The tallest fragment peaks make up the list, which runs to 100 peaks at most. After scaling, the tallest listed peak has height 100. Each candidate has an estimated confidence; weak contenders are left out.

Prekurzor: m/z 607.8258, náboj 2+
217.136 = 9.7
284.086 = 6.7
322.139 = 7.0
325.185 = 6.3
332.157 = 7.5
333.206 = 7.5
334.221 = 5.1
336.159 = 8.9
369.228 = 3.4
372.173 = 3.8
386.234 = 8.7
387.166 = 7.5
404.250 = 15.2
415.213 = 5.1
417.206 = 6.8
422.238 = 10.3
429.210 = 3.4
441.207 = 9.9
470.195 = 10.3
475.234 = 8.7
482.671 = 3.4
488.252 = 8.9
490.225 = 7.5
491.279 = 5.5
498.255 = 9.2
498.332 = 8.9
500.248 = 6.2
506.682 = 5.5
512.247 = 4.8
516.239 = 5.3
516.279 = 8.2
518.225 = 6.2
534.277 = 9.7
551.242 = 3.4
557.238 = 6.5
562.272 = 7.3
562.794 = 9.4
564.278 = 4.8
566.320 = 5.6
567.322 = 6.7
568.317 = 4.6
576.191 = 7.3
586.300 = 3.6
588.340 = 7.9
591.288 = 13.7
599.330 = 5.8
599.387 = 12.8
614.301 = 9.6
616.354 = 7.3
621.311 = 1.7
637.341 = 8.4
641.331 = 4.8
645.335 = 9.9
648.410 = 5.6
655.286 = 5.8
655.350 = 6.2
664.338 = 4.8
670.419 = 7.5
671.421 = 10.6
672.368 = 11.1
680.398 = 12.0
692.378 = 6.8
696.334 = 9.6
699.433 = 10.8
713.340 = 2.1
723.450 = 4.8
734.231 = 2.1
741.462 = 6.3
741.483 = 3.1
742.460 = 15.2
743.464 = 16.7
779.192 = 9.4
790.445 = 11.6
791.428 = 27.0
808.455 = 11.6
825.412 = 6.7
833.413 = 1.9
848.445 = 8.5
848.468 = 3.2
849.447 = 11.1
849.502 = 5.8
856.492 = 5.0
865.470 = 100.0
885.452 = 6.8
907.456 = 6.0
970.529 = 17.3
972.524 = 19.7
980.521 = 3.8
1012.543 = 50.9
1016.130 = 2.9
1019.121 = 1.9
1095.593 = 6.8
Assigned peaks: 404.25 (y4) | 680.40 (y6) | 808.46 (y7) | 865.47 (y8) | 1012.54 (y9) | 790.45 (y7-H2O) | 791.43 (y7-NH3) | 848.45 (y8-NH3) | 332.16 (b3-H2O) | 518.23 (b5-NH3) | 322.14 (int YAS)
Best hit: TTFGQLYASVK
Estimated probability: 99%
Runners-up: none close
Chemical formula: C56H87N13O17
Calculated monoisotopic mass: 1213.6343 Da
Precursor mass error: +2.3 ppm
Explained intensity: 31%
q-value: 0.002
Protein match: Zona pellucida protein AX 4 isoform X1 (zpax4, A0A6P6PNG0)
Position in protein: 225-235
Precursor neutral mass: 1213.637 Da

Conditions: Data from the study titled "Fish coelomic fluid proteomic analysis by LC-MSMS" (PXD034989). Digestion enzyme: trypsin. Which instrument? timsTOF Pro.